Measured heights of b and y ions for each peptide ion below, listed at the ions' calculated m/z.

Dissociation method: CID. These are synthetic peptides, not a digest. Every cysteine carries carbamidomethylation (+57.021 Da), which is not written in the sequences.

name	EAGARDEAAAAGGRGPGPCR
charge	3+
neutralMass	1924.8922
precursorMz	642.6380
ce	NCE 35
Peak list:
201.0870/0.01 <b2>
216.6048/0.01 <y3++>
243.1270/0.01 <b5++>
245.1156/0.01 <y4++>
258.1085/0.03 <b3>
293.6419/0.02 <y5++>
322.1527/0.01 <y6++>
329.1456/0.01 <b4>
335.1496/0.02 <y2>
365.1617/0.01 <b7++>
400.2032/0.15 <y7++>
428.7140/0.05 <y8++>
432.2024/0.09 <y3>
436.1989/0.09 <b9++>
457.2247/0.12 <y9++>
471.7174/0.10 <b10++>
485.2467/0.10 <b5>
489.2238/0.07 <y4>
492.7433/0.09 <y10++>
507.2360/0.03 <b11++>
528.2618/0.20 <y11++>
535.7467/0.02 <b12++>
563.7803/0.22 <y12++>
586.2766/0.32 <y5>
600.2736/1.00 <b6>
643.2980/0.01 <y6>
663.8202/0.56 <y14++>
670.8187/0.10 <b15++>
719.3451/0.02 <b16++>
721.3337/0.53 <y15++>
729.3162/0.13 <b7>
747.8558/0.11 <b17++>
796.3822/0.05 <b18++>
799.3842/0.03 <y16++>
799.3992/0.03 <y7>
800.3533/0.06 <b8>
856.4207/0.05 <y8>
863.4135/0.05 <y18++>
871.3904/0.14 <b9>
876.3975/0.17 <b19++>
913.4421/0.03 <y9>
942.4276/0.14 <b10>
984.4792/0.01 <y10>
1013.4647/0.09 <b11>
1055.5164/0.01 <y11>
1070.4861/0.04 <b12>
1126.5535/0.02 <y12>
1127.5076/0.04 <b13>
1197.5906/0.01 <y13>

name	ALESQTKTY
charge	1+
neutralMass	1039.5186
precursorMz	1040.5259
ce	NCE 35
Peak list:
314.1711/0.01 <b3>
401.2031/0.03 <b4>
411.2238/0.07 <y3>
512.2715/0.12 <y4>
529.2617/0.10 <b5>
630.3093/0.30 <b6>
640.3301/0.02 <y5>
727.3621/0.21 <y6>
758.4043/0.21 <b7>
856.4047/0.07 <y7>
859.4520/1.00 <b8>
969.4888/0.01 <y8>

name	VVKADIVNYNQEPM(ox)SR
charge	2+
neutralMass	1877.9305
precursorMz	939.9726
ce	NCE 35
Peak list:
262.1510/0.01 <y2>
327.2391/0.03 <b3>
398.2762/0.08 <b4>
409.1864/0.01 <y3>
420.2529/0.01 <b8++>
506.2391/0.66 <y4>
513.3031/0.16 <b5>
626.3872/0.29 <b6>
627.2826/0.09 <y10++>
635.2817/0.29 <y5>
687.3566/0.01 <b12++>
725.4556/0.44 <b7>
741.3381/0.01 <y12++>
763.3403/0.23 <y6>
776.8566/0.03 <y13++>
809.4007/0.28 <b14++>
839.4985/0.17 <b8>
840.9041/1.00 <y14++>
852.9167/0.01 <b15++>
877.3832/0.54 <y7>
890.4384/0.09 <y15++>
1002.5618/0.26 <b9>
1040.4465/0.45 <y8>
1116.6047/0.12 <b10>
1154.4895/0.97 <y9>
1244.6633/0.18 <b11>
1253.5579/0.64 <y10>
1366.6420/0.31 <y11>
1373.7059/0.61 <b12>
1470.7587/0.01 <b13>
1481.6689/0.30 <y12>
1552.7061/0.26 <y13>
1617.7941/0.03 <b14>
1680.8010/0.02 <y14>
1704.8262/0.07 <b15>

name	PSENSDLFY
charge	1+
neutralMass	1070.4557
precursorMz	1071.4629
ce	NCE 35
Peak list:
314.1347/0.02 <b3>
329.1496/0.01 <y2>
428.1776/0.19 <b4>
442.2336/0.01 <y3>
515.2096/0.16 <b5>
557.2606/0.01 <y4>
630.2366/0.69 <b6>
644.2926/0.03 <y5>
743.3206/0.41 <b7>
758.3356/0.07 <y6>
887.3781/0.02 <y7>
890.3890/1.00 <b8>
974.4102/0.01 <y8>

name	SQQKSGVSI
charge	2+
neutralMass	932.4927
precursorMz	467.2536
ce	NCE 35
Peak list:
132.1019/0.01 <y1>
216.0979/0.45 <b2>
219.1339/0.43 <y2>
280.1454/0.01 <b5++>
308.6561/0.01 <b6++>
318.2024/0.02 <y3>
344.1565/0.12 <b3>
358.1903/0.02 <b7++>
359.7083/0.01 <y7++>
375.2238/0.03 <y4>
401.7063/0.27 <b8++>
423.7376/0.04 <y8++>
472.2514/0.01 <b4>
559.2834/0.04 <b5>
590.3508/0.26 <y6>
616.3049/0.03 <b6>
715.3734/0.63 <b7>
718.4094/1.00 <y7>
802.4053/0.14 <b8>

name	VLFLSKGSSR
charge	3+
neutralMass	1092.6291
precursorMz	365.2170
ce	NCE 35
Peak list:
175.0951/0.01 <y3++>
175.1190/0.01 <y1>
203.6059/0.01 <y4++>
213.1598/0.11 <b2>
262.1510/0.01 <y2>
267.6534/0.01 <y5++>
311.1694/0.02 <y6++>
344.7232/0.01 <b6++>
349.1830/0.01 <y3>
360.2282/0.01 <b3>
373.2340/0.01 <b7++>
406.2045/0.02 <y4>
416.7500/0.01 <b8++>
441.2456/1.00 <y8++>
460.2660/0.01 <b9++>
473.3122/0.01 <b4>
497.7876/0.09 <y9++>
534.2994/0.01 <y5>
560.3442/0.01 <b5>
621.3315/0.01 <y6>
688.4392/0.01 <b6>
734.4155/0.01 <y7>

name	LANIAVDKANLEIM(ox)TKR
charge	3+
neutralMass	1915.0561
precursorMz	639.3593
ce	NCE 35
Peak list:
185.1284/0.01 <b2>
276.1521/0.01 <y4++>
299.1714/0.09 <b3>
303.2139/0.01 <y2>
332.6942/0.04 <y5++>
397.2155/0.01 <y6++>
404.2616/0.02 <y3>
412.2554/0.04 <b4>
413.2451/0.01 <b8++>
448.7636/0.01 <b9++>
483.2926/0.03 <b5>
505.7851/0.01 <b10++>
510.7790/0.03 <y8++>
546.2975/0.02 <y9++>
551.2970/0.04 <y4>
582.3610/0.02 <b6>
610.3450/0.13 <y10++>
626.8484/0.01 <b12++>
664.3810/0.04 <y5>
667.8585/0.12 <y11++>
683.3904/0.01 <b13++>
697.3879/0.01 <b7>
717.3927/0.29 <y12++>
752.9113/1.00 <y13++>
756.9081/0.04 <b14++>
793.4236/0.05 <y6>
807.4320/0.13 <b15++>
809.4532/0.21 <y14++>
825.4828/0.02 <b8>
866.4747/0.39 <y15++>
871.4795/0.28 <b16++>
896.5200/0.01 <b9>
901.9933/0.09 <y16++>
906.5077/0.02 <y7>
1010.5629/0.01 <b10>
1020.5507/0.01 <y8>
1091.5878/0.01 <y9>
1123.6470/0.01 <b11>
1219.6827/0.01 <y10>
1252.6896/0.01 <b12>
1334.7097/0.01 <y11>
1365.7737/0.01 <b13>

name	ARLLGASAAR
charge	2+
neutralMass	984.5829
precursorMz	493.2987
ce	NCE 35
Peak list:
175.1190/0.29 <y1>
228.1455/0.24 <b2>
238.1348/0.01 <y5++>
246.1561/0.02 <y2>
256.1712/0.01 <b5++>
317.1932/0.05 <y3>
323.1876/0.01 <y7++>
335.2057/0.01 <b7++>
341.2296/0.07 <b3>
370.7243/0.02 <b8++>
379.7296/0.01 <y8++>
404.2252/0.13 <y4>
406.2429/0.01 <b9++>
454.3136/0.12 <b4>
457.7802/0.13 <y9++>
511.3351/0.04 <b5>
532.2838/0.95 <y6>
582.3722/0.14 <b6>
645.3679/0.62 <y7>
669.4042/0.13 <b7>
740.4413/0.43 <b8>
758.4519/1.00 <y8>
811.4785/0.65 <b9>

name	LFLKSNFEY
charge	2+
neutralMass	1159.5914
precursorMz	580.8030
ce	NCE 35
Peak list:
182.0812/0.21 <y1>
251.6730/0.01 <b4++>
261.1598/0.36 <b2>
295.1891/0.01 <b5++>
311.1237/0.05 <y2>
352.2105/0.01 <b6++>
374.2438/0.11 <b3>
425.7447/0.03 <b7++>
450.7267/0.01 <y7++>
458.1922/0.04 <y3>
490.2660/0.69 <b8++>
502.3388/0.05 <b4>
524.2609/0.03 <y8++>
572.2351/0.07 <y4>
589.3708/0.02 <b5>
659.2672/0.06 <y5>
703.4138/0.06 <b6>
787.3621/0.20 <y6>
850.4822/0.33 <b7>
900.4462/0.77 <y7>
979.5247/1.00 <b8>
1047.5145/0.04 <y8>

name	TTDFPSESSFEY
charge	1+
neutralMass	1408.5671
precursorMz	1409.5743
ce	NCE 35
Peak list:
458.1922/0.01 <y3>
465.1980/0.01 <b4>
545.2242/0.01 <y4>
562.2507/0.02 <b5>
632.2562/0.01 <y5>
649.2828/0.03 <b6>
761.2988/0.03 <y6>
778.3254/0.13 <b7>
848.3309/0.01 <y7>
865.3574/0.13 <b8>
945.3836/1.00 <y8>
952.3894/0.14 <b9>
1092.4520/0.32 <y9>
1099.4579/0.43 <b10>
1207.4790/0.07 <y10>
1228.5005/0.77 <b11>
1308.5266/0.01 <y11>

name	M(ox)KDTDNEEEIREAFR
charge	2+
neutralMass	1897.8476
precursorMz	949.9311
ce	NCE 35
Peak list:
276.1376/0.01 <b2>
322.1874/0.01 <y2>
391.1646/0.01 <b3>
393.2245/0.04 <y3>
490.1873/0.01 <b8++>
492.2122/0.01 <b4>
522.2671/0.03 <y4>
525.2723/0.02 <y8++>
589.7936/0.01 <y9++>
607.2392/0.08 <b5>
611.2506/0.01 <b10++>
646.8151/0.24 <y10++>
678.3682/0.01 <y5>
689.3012/0.01 <b11++>
704.3286/0.03 <y11++>
721.2821/0.01 <b6>
754.8524/1.00 <y12++>
789.3411/0.01 <b13++>
791.4523/0.10 <y6>
812.3659/0.23 <y13++>
850.3247/0.04 <b7>
876.4134/0.03 <y14++>
920.4948/0.19 <y7>
979.3673/0.02 <b8>
1049.5375/0.04 <y8>
1108.4099/0.03 <b9>
1178.5801/0.01 <y9>
1221.4940/0.01 <b10>
1292.6229/0.18 <y10>
1377.5951/0.01 <b11>
1407.6499/0.01 <y11>
1506.6377/0.02 <b12>
1508.6976/0.01 <y12>
1577.6748/0.01 <b13>
1623.7245/0.01 <y13>
1724.7432/0.02 <b14>

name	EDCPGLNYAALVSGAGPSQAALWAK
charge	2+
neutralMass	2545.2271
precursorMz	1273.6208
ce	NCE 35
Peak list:
404.2292/0.04 <y3>
405.1075/0.01 <b3>
502.1602/0.01 <b4>
517.3133/0.04 <y4>
559.1817/0.01 <b5>
588.3504/0.03 <y5>
622.3251/0.01 <y13++>
659.3875/0.03 <y6>
672.2657/0.02 <b6>
728.4014/0.01 <y15++>
786.3087/0.03 <b7>
787.4461/0.02 <y7>
799.4385/0.01 <y17++>
874.4781/0.02 <y8>
880.9702/0.01 <y18++>
937.9916/0.01 <y19++>
949.3720/0.05 <b8>
971.5309/0.21 <y9>
994.5336/0.02 <y20++>
1020.4091/0.06 <b9>
1028.5524/0.47 <y10>
1071.5708/0.33 <y22++>
1091.4463/0.10 <b10>
1099.5895/0.13 <y11>
1151.5861/0.13 <y23++>
1156.6110/0.38 <y12>
1204.5303/0.18 <b11>
1243.6429/1.00 <y13>
1303.5988/0.22 <b12>
1342.7114/0.43 <y14>
1390.6307/0.09 <b13>
1447.6522/0.04 <b14>
1455.7954/0.30 <y15>
1518.6893/0.17 <b15>
1526.8325/0.23 <y16>
1575.7108/0.07 <b16>
1597.8696/0.16 <y17>
1672.7635/0.01 <b17>
1759.7955/0.02 <b18>
1760.9330/0.07 <y18>
1874.9760/0.09 <y19>
1887.8541/0.02 <b19>
1958.8912/0.02 <b20>
1988.0599/0.01 <y20>

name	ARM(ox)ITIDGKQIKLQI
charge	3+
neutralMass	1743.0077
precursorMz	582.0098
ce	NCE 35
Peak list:
188.0941/0.01 <b3++>
228.1455/0.02 <b2>
251.1734/0.06 <y4++>
260.1605/0.05 <y2>
295.1600/0.07 <b5++>
351.7020/0.01 <b6++>
371.7447/0.03 <y6++>
373.2445/0.05 <y3>
375.1809/0.02 <b3>
409.2155/0.04 <b7++>
435.7922/0.03 <y7++>
437.7262/0.01 <b8++>
464.3029/1.00 <y8++>
488.2650/0.26 <b4>
501.3395/0.20 <y4>
501.7737/0.20 <b9++>
521.8164/0.06 <y9++>
565.8030/0.20 <b10++>
589.3126/0.10 <b5>
614.4236/0.29 <y5>
622.3450/0.32 <b11++>
685.4243/0.02 <y12++>
686.3925/0.12 <b12++>
702.3967/0.24 <b6>
742.4822/0.58 <y6>
742.9345/0.58 <b13++>
758.9420/0.03 <y13++>
806.9638/0.22 <b14++>
817.4236/0.74 <b7>
870.5771/0.02 <y7>
874.4451/0.12 <b8>
927.5986/0.02 <y8>
1002.5401/0.10 <b9>
1042.6255/0.02 <y9>
1130.5986/0.01 <b10>
1155.7096/0.01 <y10>
1243.6827/0.01 <b11>
1256.7573/0.01 <y11>

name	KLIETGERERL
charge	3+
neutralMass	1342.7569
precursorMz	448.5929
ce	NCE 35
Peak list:
132.1019/0.01 <y1>
209.1264/0.01 <y3++>
242.1863/0.01 <b2>
287.1770/0.01 <y4++>
288.2030/0.01 <y2>
293.1840/0.01 <b5++>
351.6983/0.01 <y5++>
355.2704/0.01 <b3>
380.2090/0.01 <y6++>
417.2456/0.01 <y3>
430.7329/0.10 <y7++>
464.2665/0.01 <b8++>
484.3130/0.01 <b4>
495.2542/0.07 <y8++>
528.7878/0.01 <b9++>
551.7962/0.44 <y9++>
573.3467/0.01 <y4>
585.3607/0.01 <b5>
606.8384/0.01 <b10++>
608.3383/1.00 <y10++>
642.3821/0.01 <b6>
702.3893/0.01 <y5>
759.4108/0.01 <y6>
771.4247/0.01 <b7>
860.4584/0.01 <y7>
989.5010/0.01 <y8>